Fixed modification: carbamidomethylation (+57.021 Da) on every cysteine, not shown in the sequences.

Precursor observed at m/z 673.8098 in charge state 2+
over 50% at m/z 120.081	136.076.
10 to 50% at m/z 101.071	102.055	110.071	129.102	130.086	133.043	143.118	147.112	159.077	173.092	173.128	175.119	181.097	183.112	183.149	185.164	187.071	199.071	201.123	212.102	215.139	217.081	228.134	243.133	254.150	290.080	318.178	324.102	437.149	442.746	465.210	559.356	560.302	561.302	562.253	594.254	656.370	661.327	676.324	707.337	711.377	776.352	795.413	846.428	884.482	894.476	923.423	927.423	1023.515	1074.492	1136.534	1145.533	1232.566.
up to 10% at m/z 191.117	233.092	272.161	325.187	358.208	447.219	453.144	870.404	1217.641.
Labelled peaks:
147.11  y1 +K
795.41  y6
894.48  y7 +V
1023.52  y8 +E
324.10  b2 +YC
453.14  b3 +E
129.10  y1-H2O
130.09  y1-NH3
437.15  CEF internal
102.06  immonium E
120.08  immonium F
133.04  immonium C(cam)
136.08  immonium Y
Peptide: YCEVCEFLVK [65%]
Observed mass: 1345.605 Da

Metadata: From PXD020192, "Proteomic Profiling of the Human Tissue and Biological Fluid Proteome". Species sampled: Homo sapiens. Conditions of this sample: material: medulla oblongata; clinical group: normal. Proteins were cut into peptides with trypsin. Mass spectrometer Q Exactive HF, fragmentation HCD.